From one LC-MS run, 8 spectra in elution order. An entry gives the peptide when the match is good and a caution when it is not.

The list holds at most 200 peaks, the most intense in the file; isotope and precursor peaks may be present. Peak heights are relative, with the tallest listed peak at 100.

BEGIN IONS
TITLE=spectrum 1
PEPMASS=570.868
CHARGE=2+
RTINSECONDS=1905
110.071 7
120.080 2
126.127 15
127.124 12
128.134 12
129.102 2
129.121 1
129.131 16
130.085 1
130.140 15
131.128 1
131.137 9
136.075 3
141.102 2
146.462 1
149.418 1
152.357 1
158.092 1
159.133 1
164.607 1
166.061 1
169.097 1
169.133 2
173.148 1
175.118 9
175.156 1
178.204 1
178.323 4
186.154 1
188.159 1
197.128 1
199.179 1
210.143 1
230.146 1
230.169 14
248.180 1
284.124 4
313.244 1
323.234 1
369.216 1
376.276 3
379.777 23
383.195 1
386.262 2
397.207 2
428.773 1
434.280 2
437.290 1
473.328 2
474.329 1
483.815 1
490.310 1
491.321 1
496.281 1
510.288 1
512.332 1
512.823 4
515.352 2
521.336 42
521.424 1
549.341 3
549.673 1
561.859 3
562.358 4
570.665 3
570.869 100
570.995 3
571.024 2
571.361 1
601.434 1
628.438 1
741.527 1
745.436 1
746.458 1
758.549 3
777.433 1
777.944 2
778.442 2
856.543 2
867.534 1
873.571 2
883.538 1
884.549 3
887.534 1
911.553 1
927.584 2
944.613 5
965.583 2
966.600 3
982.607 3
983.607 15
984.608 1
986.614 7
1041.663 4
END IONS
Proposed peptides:
1) VPADLLK[TMT6plex]R (98%)
Modifications: a TMT 6/10/11-plex tag on K7
Order taken from the database: L6-K7
Ions assigned: 126.127 is reporter ion | 127.124 is reporter ion | 128.134 is reporter ion | 129.131 is reporter ion | 130.140 is reporter ion | 131.137 is reporter ion | 141.102 is int(PA-CO) | 158.092 is y1-NH3 | 169.097 is int(PA) | 169.133 is a2 | 175.118 is y1 | 197.128 is b2 | 230.169 is cleaved tag | 284.124 is int(PAD) | 379.777 is y4^2+ | 383.195 is b4 | 397.207 is int(PADL) | 428.773 is y5-NH3^2+ | 437.290 is y5^2+ | 483.815 is b7^2+ | 496.281 is b5 | 512.332 is y7-H2O^2+ | 512.823 is y7-NH3^2+ | 515.352 is y2-NH3 | 521.336 is y7^2+ | 561.859 is prec-H2O^2+ | 562.358 is prec-NH3^2+ | 570.869 is prec^2+ | 628.438 is y3-NH3 | 741.527 is y4-NH3 | 758.549 is y4 | 856.543 is y5-NH3 | 873.571 is y5 | 927.584 is y6-NH3 | 944.613 is y6 | 966.600 is b7 | 1041.663 is y7

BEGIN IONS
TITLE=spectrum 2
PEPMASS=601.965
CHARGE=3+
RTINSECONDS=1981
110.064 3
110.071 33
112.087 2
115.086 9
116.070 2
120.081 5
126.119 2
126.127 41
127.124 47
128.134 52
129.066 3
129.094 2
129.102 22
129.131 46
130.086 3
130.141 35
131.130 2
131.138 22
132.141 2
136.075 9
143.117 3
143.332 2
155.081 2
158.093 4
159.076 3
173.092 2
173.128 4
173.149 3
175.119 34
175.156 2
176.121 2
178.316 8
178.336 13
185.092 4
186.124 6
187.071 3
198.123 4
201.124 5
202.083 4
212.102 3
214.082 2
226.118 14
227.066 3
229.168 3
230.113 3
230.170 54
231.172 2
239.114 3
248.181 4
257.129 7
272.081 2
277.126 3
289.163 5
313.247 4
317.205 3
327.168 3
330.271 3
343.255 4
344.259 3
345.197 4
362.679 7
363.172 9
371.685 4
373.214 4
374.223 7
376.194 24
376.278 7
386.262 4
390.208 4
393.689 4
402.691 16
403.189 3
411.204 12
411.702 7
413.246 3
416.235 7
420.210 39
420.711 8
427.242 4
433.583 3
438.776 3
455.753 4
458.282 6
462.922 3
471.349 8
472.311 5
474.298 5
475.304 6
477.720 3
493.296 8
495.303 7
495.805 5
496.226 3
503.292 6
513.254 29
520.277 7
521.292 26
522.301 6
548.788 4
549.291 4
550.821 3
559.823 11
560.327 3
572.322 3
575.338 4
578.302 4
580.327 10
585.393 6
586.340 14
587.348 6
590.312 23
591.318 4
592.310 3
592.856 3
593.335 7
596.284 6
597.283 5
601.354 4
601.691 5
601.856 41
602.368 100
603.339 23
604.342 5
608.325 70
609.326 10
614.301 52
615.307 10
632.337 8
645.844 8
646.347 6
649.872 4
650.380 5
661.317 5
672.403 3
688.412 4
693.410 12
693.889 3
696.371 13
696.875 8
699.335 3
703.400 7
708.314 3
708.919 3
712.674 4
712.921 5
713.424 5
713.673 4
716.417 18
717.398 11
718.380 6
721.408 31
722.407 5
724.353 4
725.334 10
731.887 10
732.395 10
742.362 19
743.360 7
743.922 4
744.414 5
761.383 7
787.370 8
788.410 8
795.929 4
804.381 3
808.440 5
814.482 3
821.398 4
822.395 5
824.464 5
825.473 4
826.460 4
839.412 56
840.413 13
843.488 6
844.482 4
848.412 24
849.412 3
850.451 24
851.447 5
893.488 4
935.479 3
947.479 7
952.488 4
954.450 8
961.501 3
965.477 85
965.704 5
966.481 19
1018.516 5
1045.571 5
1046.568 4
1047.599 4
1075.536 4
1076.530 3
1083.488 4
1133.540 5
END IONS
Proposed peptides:
1) [TMT6plex]-SGFSLEDPQTHSNR (99%)
Modifications: a TMT 6/10/11-plex tag on the N-terminus
Termini: one end was not made by the enzyme
Order taken from the database: none
Ions assigned: 110.071 is immonium H | 112.087 is immonium R-NH3 | 120.081 is immonium F | 126.119 is reporter ion | 126.127 is reporter ion | 127.124 is reporter ion | 128.134 is reporter ion | 129.131 is reporter ion | 130.141 is reporter ion | 131.138 is reporter ion | 132.141 is reporter ion M+1 | 158.093 is y1-NH3 | 173.128 is int(SL-CO) | 175.119 is y1 | 176.121 is y1 M+1 | 198.123 is int(PQ-CO) | 201.124 is int(SL) | 202.083 is int(SN) | 212.102 is int(QT-H2O) | 226.118 is int(PQ) | 230.113 is int(QT) | 230.170 is cleaved tag | 231.172 is cleaved tag M+1 | 239.114 is int(TH) | 257.129 is y4^2+ | 289.163 is y2 | 317.205 is b1 | 327.168 is int(PQT) | 362.679 is y6-H2O^2+ | 363.172 is y6-NH3^2+ | 371.685 is y6^2+ | 374.223 is b2 | 376.194 is y3 | 411.204 is y7-H2O^2+ | 411.702 is y7-H2O^2+ M+1 | 420.210 is y7^2+ | 420.711 is y7^2+ M+1 | 477.720 is y8^2+ | 493.296 is a3 | 496.226 is y4-NH3 | 513.254 is y4 | 521.292 is b3 | 580.327 is a4 | 590.312 is b4-H2O | 591.318 is b4-H2O M+1 | 596.284 is prec-NH3^3+ | 608.325 is b4 | 609.326 is b4 M+1 | 614.301 is y5 | 615.307 is y5 M+1 | 693.410 is a5 | 703.400 is b5-H2O | 721.408 is b5 | 722.407 is b5 M+1 | 724.353 is y6-H2O | 725.334 is y6-NH3 | 742.362 is y6 | 743.360 is y6 M+1 | 821.398 is y7-H2O | 822.395 is y7-NH3 | 839.412 is y7 | 840.413 is y7 M+1 | 850.451 is b6 | 851.447 is b6 M+1 | 947.479 is b7-H2O | 954.450 is y8 | 965.477 is b7 | 966.481 is b7 M+1 | 1083.488 is y9

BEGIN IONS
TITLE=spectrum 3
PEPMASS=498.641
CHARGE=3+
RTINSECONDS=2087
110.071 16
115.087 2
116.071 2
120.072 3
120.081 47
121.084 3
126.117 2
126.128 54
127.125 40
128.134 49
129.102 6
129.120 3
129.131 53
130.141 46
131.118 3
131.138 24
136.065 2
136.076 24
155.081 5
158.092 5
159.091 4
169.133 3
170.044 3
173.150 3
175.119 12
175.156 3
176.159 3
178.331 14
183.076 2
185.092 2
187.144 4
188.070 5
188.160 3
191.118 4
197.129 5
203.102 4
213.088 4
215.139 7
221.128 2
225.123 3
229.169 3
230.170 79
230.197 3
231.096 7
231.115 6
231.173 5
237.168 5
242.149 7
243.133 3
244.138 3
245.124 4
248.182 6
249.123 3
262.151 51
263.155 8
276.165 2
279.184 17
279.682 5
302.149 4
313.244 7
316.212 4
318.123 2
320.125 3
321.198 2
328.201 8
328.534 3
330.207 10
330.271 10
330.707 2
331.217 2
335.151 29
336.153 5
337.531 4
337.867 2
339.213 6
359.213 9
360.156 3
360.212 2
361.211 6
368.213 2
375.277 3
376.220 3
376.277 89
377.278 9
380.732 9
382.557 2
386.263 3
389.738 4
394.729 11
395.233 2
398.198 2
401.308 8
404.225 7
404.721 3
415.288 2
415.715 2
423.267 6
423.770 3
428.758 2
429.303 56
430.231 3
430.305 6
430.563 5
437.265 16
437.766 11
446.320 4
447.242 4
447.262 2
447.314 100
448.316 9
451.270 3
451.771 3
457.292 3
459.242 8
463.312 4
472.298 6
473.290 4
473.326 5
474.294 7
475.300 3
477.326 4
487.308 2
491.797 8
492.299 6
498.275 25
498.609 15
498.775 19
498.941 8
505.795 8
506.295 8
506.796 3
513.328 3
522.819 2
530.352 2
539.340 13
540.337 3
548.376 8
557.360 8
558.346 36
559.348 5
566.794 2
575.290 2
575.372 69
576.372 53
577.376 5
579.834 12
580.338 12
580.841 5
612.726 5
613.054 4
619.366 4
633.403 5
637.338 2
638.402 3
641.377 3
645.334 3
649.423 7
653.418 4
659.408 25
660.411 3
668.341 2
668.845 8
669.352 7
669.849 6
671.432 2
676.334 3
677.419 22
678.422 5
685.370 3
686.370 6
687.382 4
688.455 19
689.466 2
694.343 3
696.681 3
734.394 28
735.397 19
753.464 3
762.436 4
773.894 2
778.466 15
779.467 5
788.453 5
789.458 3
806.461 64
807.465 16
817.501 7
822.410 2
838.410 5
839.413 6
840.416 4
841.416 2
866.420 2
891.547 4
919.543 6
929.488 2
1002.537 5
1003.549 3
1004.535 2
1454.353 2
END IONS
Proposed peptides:
1) K[TMT6plex]AFTELQAK[TMT6plex] (90%)
Modifications: a TMT 6/10/11-plex tag on K1 and a TMT 6/10/11-plex tag on K9
Order taken from the database: K1-A2, F3-T4
Ions assigned: 120.081 is immonium F | 121.084 is immonium F M+1 | 126.117 is reporter ion | 126.128 is reporter ion | 127.125 is reporter ion | 128.134 is reporter ion | 129.131 is reporter ion | 130.141 is reporter ion | 131.138 is reporter ion | 203.102 is int(TE-CO) | 213.088 is int(TE-H2O) | 215.139 is int(EL-CO) | 221.128 is int(FT-CO) | 225.123 is int(EL-H2O) | 230.170 is cleaved tag | 231.096 is int(TE) | 231.115 is int(FT-H2O) | 242.149 is int(LQ) | 243.133 is int(EL) | 249.123 is int(FT) | 279.682 is b3-H2O^2+ | 330.207 is b4-H2O^2+ | 330.271 is a1 | 330.707 is b4-H2O^2+ M+1 | 339.213 is b4^2+ | 376.277 is y1 | 377.278 is y1 M+1 | 394.729 is b5-H2O^2+ | 395.233 is b5-H2O^2+ M+1 | 401.308 is a2 | 429.303 is b2 | 430.305 is b2 M+1 | 447.314 is y2 | 448.316 is y2 M+1 | 451.270 is b6-H2O^2+ | 451.771 is b6-H2O^2+ M+1 | 548.376 is a3 | 557.360 is y3-H2O | 558.346 is y3-NH3 | 559.348 is y3-NH3 M+1 | 575.372 is y3 | 576.372 is y3 M+1 | 577.376 is y3 M+2 | 649.423 is a4 | 659.408 is b4-H2O | 660.411 is b4-H2O M+1 | 671.432 is y4-NH3 | 677.419 is b4 | 678.422 is b4 M+1 | 688.455 is y4 | 778.466 is a5 | 779.467 is a5 M+1 | 788.453 is b5-H2O | 789.458 is b5-H2O M+1 | 806.461 is b5 | 807.465 is b5 M+1 | 817.501 is y5 | 891.547 is a6 | 919.543 is b6

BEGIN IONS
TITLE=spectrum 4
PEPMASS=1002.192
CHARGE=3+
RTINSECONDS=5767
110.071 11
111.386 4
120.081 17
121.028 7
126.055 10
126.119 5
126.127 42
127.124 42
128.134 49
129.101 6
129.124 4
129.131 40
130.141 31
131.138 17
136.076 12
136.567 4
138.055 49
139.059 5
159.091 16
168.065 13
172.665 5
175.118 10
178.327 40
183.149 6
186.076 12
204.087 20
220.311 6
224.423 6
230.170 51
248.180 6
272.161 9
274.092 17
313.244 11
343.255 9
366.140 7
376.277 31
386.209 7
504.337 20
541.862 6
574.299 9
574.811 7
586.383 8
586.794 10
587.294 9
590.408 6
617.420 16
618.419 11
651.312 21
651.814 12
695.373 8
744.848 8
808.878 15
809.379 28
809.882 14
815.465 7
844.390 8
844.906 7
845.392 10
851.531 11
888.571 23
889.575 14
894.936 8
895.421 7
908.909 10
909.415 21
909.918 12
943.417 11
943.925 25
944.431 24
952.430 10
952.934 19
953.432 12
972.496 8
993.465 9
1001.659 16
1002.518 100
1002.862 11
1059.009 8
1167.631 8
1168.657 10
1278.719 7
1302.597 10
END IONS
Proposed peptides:
1) [TMT6plex]-RGEAEAEAEEWEAESVLGTLLQK[TMT6plex] picked at isotope +1 (99%)
Modifications: a TMT 6/10/11-plex tag on the N-terminus and a TMT 6/10/11-plex tag on K23
Order taken from the database: R1-E7, A8-E9, W11-E12, V16-L17, G18-L20
Ions assigned: 126.119 is reporter ion | 126.127 is reporter ion | 127.124 is reporter ion | 128.134 is reporter ion | 129.131 is reporter ion | 130.141 is reporter ion | 131.138 is reporter ion | 159.091 is immonium W | 230.170 is cleaved tag | 272.161 is int(LGT) | 376.277 is y1 | 504.337 is y2 | 541.862 is y8-H2O^2+ | 586.794 is b9^2+ | 587.294 is b9^2+ M+1 | 617.420 is y3 | 618.419 is y3 M+1 | 651.312 is b10^2+ | 651.814 is b10^2+ M+1 | 808.878 is b12^2+ | 809.379 is b12^2+ M+1 | 809.882 is b12^2+ M+2 | 844.390 is b13^2+ | 888.571 is y6 | 889.575 is y6 M+1 | 908.909 is b14^2+ | 909.415 is b14^2+ M+1 | 909.918 is b14^2+ M+2 | 943.417 is b15-H2O^2+ | 943.925 is b15-NH3^2+ | 944.431 is b15-NH3^2+ M+1 | 952.430 is b15^2+ | 952.934 is b15^2+ M+1 | 953.432 is b15^2+ M+2 | 972.496 is b7 | 993.465 is b16-NH3^2+

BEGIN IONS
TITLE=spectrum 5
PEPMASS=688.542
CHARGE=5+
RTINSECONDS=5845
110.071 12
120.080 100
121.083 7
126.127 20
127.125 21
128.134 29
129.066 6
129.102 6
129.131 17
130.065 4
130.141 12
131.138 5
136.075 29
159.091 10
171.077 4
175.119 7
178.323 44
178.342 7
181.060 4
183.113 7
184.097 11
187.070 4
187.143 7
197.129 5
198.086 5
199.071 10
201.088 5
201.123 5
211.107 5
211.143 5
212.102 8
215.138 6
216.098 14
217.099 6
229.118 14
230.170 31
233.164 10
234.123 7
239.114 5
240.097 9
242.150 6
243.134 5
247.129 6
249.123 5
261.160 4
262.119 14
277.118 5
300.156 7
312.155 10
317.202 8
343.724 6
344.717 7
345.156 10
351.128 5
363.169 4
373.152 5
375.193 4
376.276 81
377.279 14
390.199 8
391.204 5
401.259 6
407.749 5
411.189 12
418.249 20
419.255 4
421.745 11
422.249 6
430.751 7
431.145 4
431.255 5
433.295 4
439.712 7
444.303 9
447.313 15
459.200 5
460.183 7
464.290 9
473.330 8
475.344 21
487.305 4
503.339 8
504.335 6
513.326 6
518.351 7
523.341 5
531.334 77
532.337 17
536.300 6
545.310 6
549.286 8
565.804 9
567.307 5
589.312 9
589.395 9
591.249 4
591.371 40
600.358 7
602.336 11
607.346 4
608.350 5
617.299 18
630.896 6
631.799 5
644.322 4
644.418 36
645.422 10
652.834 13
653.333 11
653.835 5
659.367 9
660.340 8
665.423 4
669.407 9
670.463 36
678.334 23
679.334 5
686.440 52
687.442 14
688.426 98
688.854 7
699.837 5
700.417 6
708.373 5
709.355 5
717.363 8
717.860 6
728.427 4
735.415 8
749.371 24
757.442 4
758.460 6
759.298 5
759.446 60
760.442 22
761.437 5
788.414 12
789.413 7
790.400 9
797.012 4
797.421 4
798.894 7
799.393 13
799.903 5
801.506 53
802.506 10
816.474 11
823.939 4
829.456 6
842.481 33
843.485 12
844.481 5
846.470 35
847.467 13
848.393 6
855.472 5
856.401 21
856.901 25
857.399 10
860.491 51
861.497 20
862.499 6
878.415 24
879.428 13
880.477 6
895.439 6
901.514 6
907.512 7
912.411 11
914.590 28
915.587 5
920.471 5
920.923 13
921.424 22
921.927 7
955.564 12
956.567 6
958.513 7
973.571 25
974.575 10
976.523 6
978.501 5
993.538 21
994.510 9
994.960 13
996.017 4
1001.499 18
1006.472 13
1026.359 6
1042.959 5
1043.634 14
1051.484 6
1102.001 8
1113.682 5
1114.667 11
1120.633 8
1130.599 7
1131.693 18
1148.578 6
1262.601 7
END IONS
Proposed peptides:
1) [TMT6plex]-STLIDTLFNTNFEDYESSHFC[Carbamidomethyl]PNVK[TMT6plex] picked at isotope +2 (99%)
Modifications: a TMT 6/10/11-plex tag on the N-terminus, carbamidomethylation on C21 and a TMT 6/10/11-plex tag on K25
Order taken from the database: F8-N9, N11-F12, P22-N23
Ions assigned: 110.071 is immonium H | 120.080 is immonium F | 121.083 is immonium F M+1 | 126.127 is reporter ion | 127.125 is reporter ion | 128.134 is reporter ion | 129.131 is reporter ion | 130.141 is reporter ion | 131.138 is reporter ion | 136.075 is immonium Y | 187.143 is int(TL-CO) | 197.129 is int(TL-H2O) | 198.086 is int(NT-H2O) | 201.123 is int(ID-CO) | 212.102 is int(PN) | 215.138 is int(TL) | 216.098 is int(NT) | 229.118 is int(ID) | 230.170 is cleaved tag | 233.164 is int(LF-CO) | 234.123 is int(FN-CO) | 249.123 is int(FE-CO) | 261.160 is int(LF) | 262.119 is int(FN) | 277.118 is int(FE) | 317.202 is b1 | 343.724 is y4^2+ | 345.156 is int(FNT-H2O) | 363.169 is int(FNT) | 376.276 is y1 | 377.279 is y1 M+1 | 418.249 is b2 | 419.255 is b2 M+1 | 459.200 is int(SSHF) | 475.344 is y2 | 503.339 is a3 | 513.326 is b3-H2O | 531.334 is b3 | 532.337 is b3 M+1 | 565.804 is y7^2+ | 644.322 is y9-NH3^2+ | 644.418 is b4 | 645.422 is b4 M+1 | 652.834 is y9^2+ | 653.333 is y9^2+ M+1 | 653.835 is y9^2+ M+2 | 669.407 is y4-NH3 | 686.440 is y4 | 687.442 is y4 M+1 | 717.363 is y10^2+ | 717.860 is y10^2+ M+1 | 759.446 is b5 | 760.442 is b5 M+1 | 798.894 is y11^2+ | 799.393 is y11^2+ M+1 | 842.481 is b6-H2O | 843.485 is b6-H2O M+1 | 844.481 is b6-H2O M+2 | 846.470 is y5 | 847.467 is y5 M+1 | 856.401 is y12^2+ | 856.901 is y12^2+ M+1 | 857.399 is y12^2+ M+2 | 860.491 is b6 | 861.497 is b6 M+1 | 862.499 is b6 M+2 | 912.411 is y13-NH3^2+ | 920.923 is y13^2+ | 921.424 is y13^2+ M+1 | 921.927 is y13^2+ M+2 | 955.564 is b7-H2O | 956.567 is b7-H2O M+1 | 973.571 is b7 | 974.575 is b7 M+1 | 993.538 is y6 | 1042.959 is y15-NH3^2+ | 1051.484 is y15^2+ | 1102.001 is y16^2+ | 1130.599 is y7

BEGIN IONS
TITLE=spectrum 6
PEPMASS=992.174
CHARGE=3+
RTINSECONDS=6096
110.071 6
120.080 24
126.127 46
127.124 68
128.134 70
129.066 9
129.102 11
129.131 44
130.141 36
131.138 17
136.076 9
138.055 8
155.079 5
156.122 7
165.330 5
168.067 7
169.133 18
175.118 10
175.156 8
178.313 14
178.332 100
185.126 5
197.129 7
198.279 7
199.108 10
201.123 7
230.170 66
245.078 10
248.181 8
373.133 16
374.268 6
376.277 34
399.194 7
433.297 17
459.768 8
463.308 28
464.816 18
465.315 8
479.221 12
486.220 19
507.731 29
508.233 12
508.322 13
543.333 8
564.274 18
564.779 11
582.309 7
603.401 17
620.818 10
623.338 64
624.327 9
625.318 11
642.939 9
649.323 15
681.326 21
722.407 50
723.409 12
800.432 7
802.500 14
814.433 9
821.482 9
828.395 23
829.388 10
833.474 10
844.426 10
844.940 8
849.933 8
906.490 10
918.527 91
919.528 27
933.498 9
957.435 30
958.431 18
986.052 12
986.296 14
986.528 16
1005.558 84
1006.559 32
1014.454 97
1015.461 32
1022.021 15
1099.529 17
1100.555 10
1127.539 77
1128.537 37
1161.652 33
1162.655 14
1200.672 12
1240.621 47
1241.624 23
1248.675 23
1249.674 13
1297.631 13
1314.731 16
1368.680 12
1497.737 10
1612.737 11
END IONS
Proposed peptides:
1) [TMT6plex]-SC[Carbamidomethyl]FGFEGLLGAEDLSGVSPVVC[Carbamidomethyl]SK[TMT6plex] picked at isotope +1 (99%)
Modifications: a TMT 6/10/11-plex tag on the N-terminus, carbamidomethylation on C2, carbamidomethylation on C22 and a TMT 6/10/11-plex tag on K24
Order taken from the database: S1-G4, G16-V17
Ions assigned: 120.080 is immonium F | 126.127 is reporter ion | 127.124 is reporter ion | 128.134 is reporter ion | 129.066 is int(GA) | 129.131 is reporter ion | 130.141 is reporter ion | 131.138 is reporter ion | 169.133 is int(PV-CO) | 197.129 is int(PV) | 201.123 is int(LS) | 230.170 is cleaved tag | 245.078 is int(ED) | 373.133 is int(GAED) | 376.277 is y1 | 459.768 is y6^2+ | 463.308 is y2 | 623.338 is y3 | 681.326 is b4 | 722.407 is y4 | 723.409 is y4 M+1 | 821.482 is y5 | 828.395 is b5 | 918.527 is y6 | 919.528 is y6 M+1 | 957.435 is b6 | 958.431 is b6 M+1 | 1005.558 is y7 | 1006.559 is y7 M+1 | 1014.454 is b7 | 1015.461 is b7 M+1 | 1127.539 is b8 | 1128.537 is b8 M+1 | 1161.652 is y9 | 1162.655 is y9 M+1 | 1240.621 is b9 | 1241.624 is b9 M+1 | 1248.675 is y10 | 1249.674 is y10 M+1 | 1297.631 is b10 | 1368.680 is b11 | 1497.737 is b12 | 1612.737 is b13

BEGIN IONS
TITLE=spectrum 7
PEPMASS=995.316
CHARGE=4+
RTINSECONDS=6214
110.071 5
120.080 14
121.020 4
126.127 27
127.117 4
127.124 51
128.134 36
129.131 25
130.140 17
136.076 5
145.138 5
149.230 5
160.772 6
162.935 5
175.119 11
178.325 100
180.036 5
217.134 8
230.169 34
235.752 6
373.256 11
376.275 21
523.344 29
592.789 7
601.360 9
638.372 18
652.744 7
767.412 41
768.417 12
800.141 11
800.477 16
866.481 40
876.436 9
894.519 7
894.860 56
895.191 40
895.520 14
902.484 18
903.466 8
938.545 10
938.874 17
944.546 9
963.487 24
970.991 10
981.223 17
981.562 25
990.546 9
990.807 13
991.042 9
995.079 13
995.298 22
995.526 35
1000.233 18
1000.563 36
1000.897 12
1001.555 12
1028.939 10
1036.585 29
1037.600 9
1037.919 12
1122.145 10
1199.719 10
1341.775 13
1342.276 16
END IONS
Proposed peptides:
1) [TMT6plex]-QLETLGQEK[TMT6plex]LK[TMT6plex]LEAELGNMQGLVEDFK[TMT6plex] picked at isotope +1 (90%)
Modifications: a TMT 6/10/11-plex tag on the N-terminus, a TMT 6/10/11-plex tag on K9, a TMT 6/10/11-plex tag on K11 and a TMT 6/10/11-plex tag on K27
Order taken from the database: Q1-K11, L12-E15, L16-N18
Ions assigned: 120.080 is immonium F | 126.127 is reporter ion | 127.124 is reporter ion | 128.134 is reporter ion | 129.131 is reporter ion | 130.140 is reporter ion | 230.169 is cleaved tag | 376.275 is y1 | 523.344 is y2 | 638.372 is y3 | 652.744 is b11^3+ | 767.412 is y4 | 768.417 is y4 M+1 | 800.141 is b15^3+ | 800.477 is b15^3+ M+1 | 866.481 is y5 | 894.860 is b18^3+ | 895.191 is b18^3+ M+1 | 895.520 is b18^3+ M+2 | 938.545 is b19^3+ | 938.874 is b19^3+ M+1 | 981.223 is b20^3+ | 981.562 is b20^3+ M+1 | 990.807 is prec-NH3^4+ | 1000.233 is b21^3+ | 1000.563 is b21^3+ M+1 | 1000.897 is b21^3+ M+2 | 1036.585 is y7 | 1037.919 is b22^3+ | 1199.719 is b15^2+ | 1341.775 is b18^2+ | 1342.276 is b18^2+ M+1

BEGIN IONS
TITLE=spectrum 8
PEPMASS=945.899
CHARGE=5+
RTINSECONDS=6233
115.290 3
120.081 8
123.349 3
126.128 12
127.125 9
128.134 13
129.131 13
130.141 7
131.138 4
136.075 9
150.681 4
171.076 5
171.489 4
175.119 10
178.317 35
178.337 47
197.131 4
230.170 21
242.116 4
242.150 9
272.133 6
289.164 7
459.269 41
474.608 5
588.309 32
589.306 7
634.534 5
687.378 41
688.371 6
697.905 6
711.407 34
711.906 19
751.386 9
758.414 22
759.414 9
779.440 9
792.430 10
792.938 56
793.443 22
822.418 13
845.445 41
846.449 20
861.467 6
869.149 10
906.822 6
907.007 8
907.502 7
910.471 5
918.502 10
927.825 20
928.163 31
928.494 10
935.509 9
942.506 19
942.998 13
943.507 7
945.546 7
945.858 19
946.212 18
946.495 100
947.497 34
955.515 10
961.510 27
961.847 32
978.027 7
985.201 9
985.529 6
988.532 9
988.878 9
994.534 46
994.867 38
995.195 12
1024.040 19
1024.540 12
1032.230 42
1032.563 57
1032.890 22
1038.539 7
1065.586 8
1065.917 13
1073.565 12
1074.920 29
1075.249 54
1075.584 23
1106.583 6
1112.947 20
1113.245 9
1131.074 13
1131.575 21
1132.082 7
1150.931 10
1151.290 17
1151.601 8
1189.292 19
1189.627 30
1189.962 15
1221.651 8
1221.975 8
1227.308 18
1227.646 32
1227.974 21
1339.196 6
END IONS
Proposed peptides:
1) [TMT6plex]-ASAYEALEK[TMT6plex]YPMAYVDYK[TMT6plex]TVLQIDDNVTSAVEGINR picked at isotope +1 (80%)
2) [TMT6plex]-ASAYEALEK[TMT6plex]YPMAYVDYK[TMT6plex]TVLQIDDN[Deamidated]VTSAVEGINR (15%)
The extra dalton could be deamidation or an isotope peak.
Ions assigned (top candidate): 126.128 is reporter ion | 127.125 is reporter ion | 128.134 is reporter ion | 129.131 is reporter ion | 130.141 is reporter ion | 131.138 is reporter ion | 136.075 is immonium Y | 175.119 is y1 | 230.170 is cleaved tag | 242.150 is int(LQ) | 272.133 is y2-NH3 | 289.164 is y2 | 459.269 is b3 | 588.309 is y5 | 687.378 is y6 | 711.407 is b9^2+ | 711.906 is b9^2+ M+1 | 751.386 is b5 | 758.414 is y7 | 759.414 is y7 M+1 | 792.938 is b10^2+ | 793.443 is b10^2+ M+1 | 822.418 is b6 | 845.445 is y8 | 846.449 is y8 M+1 | 907.502 is a7 | 927.825 is b18^3+ | 928.163 is b18^3+ M+1 | 928.494 is b18^3+ M+2 | 935.509 is b7 | 942.506 is b13^2+ | 961.510 is b19^3+ | 961.847 is b19^3+ M+1 | 994.534 is b20^3+ | 994.867 is b20^3+ M+1 | 995.195 is b20^3+ M+2 | 1024.040 is b14^2+ | 1024.540 is b14^2+ M+1 | 1032.230 is b21^3+ | 1032.563 is b21^3+ M+1 | 1032.890 is b21^3+ M+2 | 1073.565 is b15^2+ | 1074.920 is b22^3+ | 1075.249 is b22^3+ M+1 | 1075.584 is b22^3+ M+2 | 1131.074 is b16^2+ | 1131.575 is b16^2+ M+1 | 1132.082 is b16^2+ M+2 | 1189.292 is b25^3+ | 1189.627 is b25^3+ M+1 | 1189.962 is b25^3+ M+2 | 1227.308 is b26^3+ | 1227.646 is b26^3+ M+1 | 1227.974 is b26^3+ M+2

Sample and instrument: Sample species: Homo sapiens. Sample details: material: cultured cells. Proteolytic enzyme: trypsin. MS/MS on Orbitrap Fusion Lumos, fragmentation by HCD.